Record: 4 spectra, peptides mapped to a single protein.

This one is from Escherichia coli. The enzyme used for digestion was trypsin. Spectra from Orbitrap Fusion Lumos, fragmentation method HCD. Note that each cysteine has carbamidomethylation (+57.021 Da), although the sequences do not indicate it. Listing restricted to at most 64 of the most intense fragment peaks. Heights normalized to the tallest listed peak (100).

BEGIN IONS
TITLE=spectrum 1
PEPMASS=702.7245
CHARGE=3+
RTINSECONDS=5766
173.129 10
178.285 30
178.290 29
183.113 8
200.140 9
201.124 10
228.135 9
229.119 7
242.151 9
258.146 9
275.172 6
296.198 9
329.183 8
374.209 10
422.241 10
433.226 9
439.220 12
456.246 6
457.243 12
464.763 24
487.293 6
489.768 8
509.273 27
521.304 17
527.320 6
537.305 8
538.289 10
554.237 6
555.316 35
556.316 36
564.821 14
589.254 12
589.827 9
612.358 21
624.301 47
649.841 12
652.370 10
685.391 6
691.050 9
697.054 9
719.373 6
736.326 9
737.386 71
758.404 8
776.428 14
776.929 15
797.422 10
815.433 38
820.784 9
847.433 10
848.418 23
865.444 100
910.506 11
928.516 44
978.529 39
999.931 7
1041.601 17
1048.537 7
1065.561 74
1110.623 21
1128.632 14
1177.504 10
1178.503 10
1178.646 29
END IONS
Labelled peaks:
y2	275.172
y3	422.241
y4	509.273
y5	624.301
y6	737.386
y7	865.444
y7 2+	433.226
y8	978.529
y8 2+	489.768
y9	1065.561
y10	1178.646
y10 2+	589.827
y13 2+	776.428
b2	228.135
b4	456.246
b5	555.316
b6	652.370
b7	815.433
b8	928.516
b9	1041.601
b10	1128.632
y2-NH3	258.146
y6-H2O	719.373
y7-H2O	847.433
y7-NH3	848.418
y9-NH3	1048.537
b4-NH3	439.220
b5-H2O	537.305
b5-NH3	538.289
b7-H2O	797.422
b8-H2O	910.506
b10-H2O	1110.623
a2	200.140
a5	527.320
precursor-NH3 3+	697.054
LS-CO internal	173.129
LS-H2O internal	183.113
LS internal	201.124
LD internal	229.119
IQ internal	242.151
SIQ internal	329.183
PYL internal	374.209
PYLL internal	487.293
y13 2+ iso1	776.929
Top candidate: QVLDVPYLLSIQLDSFQK
Estimated probability: 0.99
Also possible: none in contention

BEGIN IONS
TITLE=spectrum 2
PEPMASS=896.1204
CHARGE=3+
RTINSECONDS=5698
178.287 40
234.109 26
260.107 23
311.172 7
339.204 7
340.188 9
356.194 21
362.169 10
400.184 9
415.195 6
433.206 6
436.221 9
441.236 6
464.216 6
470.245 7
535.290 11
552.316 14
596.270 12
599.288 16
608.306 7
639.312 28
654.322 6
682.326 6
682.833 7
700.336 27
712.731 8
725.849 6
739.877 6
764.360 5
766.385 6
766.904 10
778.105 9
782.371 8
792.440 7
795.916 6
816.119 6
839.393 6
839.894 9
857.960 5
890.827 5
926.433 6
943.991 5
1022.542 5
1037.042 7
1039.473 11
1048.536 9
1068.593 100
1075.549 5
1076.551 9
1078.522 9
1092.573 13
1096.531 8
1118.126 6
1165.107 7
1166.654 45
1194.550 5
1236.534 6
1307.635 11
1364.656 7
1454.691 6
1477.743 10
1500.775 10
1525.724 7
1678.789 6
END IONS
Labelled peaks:
y2	234.109
y3	362.169
y4	433.206
y5	596.270
y7	782.371
y10	1096.531
b2	260.107
b4	470.245
b5	599.288
b6	700.336
b8	926.433
b11	1194.550
b12	1307.635
b13	1364.656
b14	1477.743
y4-H2O	415.195
y7-H2O	764.360
y10-H2O	1078.522
b6-H2O	682.326
PIE internal	340.188
PIET internal	441.236
YAQT internal	464.216
PEGPNI internal	608.306
Top candidate: VCPIETPEGPNIGLINSLSVYAQTN
Estimated probability: 0.99
Also possible: none in contention

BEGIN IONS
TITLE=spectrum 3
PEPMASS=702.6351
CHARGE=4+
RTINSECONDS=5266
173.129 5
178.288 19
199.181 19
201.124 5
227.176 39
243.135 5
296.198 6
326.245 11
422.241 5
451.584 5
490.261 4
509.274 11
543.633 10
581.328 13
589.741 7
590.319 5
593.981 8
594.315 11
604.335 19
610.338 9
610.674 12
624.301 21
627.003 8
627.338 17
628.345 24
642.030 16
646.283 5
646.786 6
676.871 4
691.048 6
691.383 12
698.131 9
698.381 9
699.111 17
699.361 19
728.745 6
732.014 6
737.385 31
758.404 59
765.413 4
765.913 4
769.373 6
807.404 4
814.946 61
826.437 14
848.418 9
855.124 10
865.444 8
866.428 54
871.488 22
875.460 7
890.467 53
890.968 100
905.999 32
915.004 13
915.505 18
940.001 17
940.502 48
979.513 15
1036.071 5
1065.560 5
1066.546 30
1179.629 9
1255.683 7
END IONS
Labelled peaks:
y3	422.241
y4	509.274
y5	624.301
y6	737.385
y7	866.428
y8	979.513
y8 2+	490.261
y9	1066.546
y10	1179.629
y10 2+	590.319
y16 2+	940.502
b11	1255.683
b11 2+	628.345
b12 2+	676.871
b12 3+	451.584
b13 2+	758.404
b14 2+	814.946
b14 3+	543.633
b15 2+	871.488
b15 3+	581.328
b16 2+	915.004
b16 3+	610.338
b18 2+	1036.071
b18 3+	691.048
b19 3+	728.745
y7-H2O	848.418
y15-NH3 2+	875.460
b16-H2O 2+	905.999
precursor-H2O 4+	698.131
precursor-NH3 4+	698.381
LS-CO internal	173.129
LL-CO internal	199.181
LS internal	201.124
LL internal	227.176
IQ[Deamidated] internal	243.135
b16 3+ iso1	610.674
b18 3+ iso1	691.383
b16 2+ iso1	915.505
Top candidate: DFGKRPQVLDVPYLLSIQ[Deamidated]LDSFQK
Estimated probability: 0.98
Also possible: none in contention

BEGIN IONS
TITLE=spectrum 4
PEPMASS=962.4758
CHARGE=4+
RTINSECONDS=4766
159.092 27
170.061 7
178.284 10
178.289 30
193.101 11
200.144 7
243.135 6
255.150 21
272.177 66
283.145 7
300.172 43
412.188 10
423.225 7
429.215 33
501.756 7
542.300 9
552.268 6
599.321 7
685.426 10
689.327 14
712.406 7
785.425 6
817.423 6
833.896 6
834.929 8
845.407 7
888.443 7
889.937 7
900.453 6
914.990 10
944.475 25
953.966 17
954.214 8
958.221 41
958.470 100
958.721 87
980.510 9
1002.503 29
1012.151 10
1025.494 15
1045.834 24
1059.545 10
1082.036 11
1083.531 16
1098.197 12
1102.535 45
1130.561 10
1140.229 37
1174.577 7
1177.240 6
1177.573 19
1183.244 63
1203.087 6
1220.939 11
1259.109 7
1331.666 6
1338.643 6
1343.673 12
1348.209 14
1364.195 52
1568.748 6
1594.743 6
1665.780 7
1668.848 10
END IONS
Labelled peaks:
y3	423.225
y4	552.268
y5	689.327
y6	817.423
y8	1059.545
y9	1174.577
y12	1594.743
y13	1665.780
y14 2+	889.937
y15 2+	953.966
y16 2+	1025.494
y17 2+	1082.036
y19 2+	1203.087
y24 3+	1012.151
y25 3+	1045.834
y26 3+	1083.531
y27 3+	1102.535
y28 3+	1140.229
y29 3+	1183.244
y30 3+	1220.939
b2	300.172
b3	429.215
b4	542.300
b5	599.321
b6	712.406
a2	272.177
precursor-NH3 4+	958.221
LE internal	243.135
imm W	159.092
precursor-NH3 4+ iso1	958.470
precursor-NH3 4+ iso2	958.721
Top candidate: WLELGLTDEEKQNQLE[Methyl]QLAEQYDELKHEFEK
Estimated probability: 0.90
Also possible: none in contention

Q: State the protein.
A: DNA-directed RNA polymerase subunit beta (rpoB, P0A8V4).

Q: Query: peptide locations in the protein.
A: DFGKRPQVLDVPYLLSIQLDSFQK (14-37), QVLDVPYLLSIQLDSFQK (20-37), VCPIETPEGPNIGLINSLSVYAQTN (558-582), WLELGLTDEEKQNQLEQLAEQYDELKHEFEK (997-1027).

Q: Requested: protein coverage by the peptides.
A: They cover 80 of 1342 residues (6%).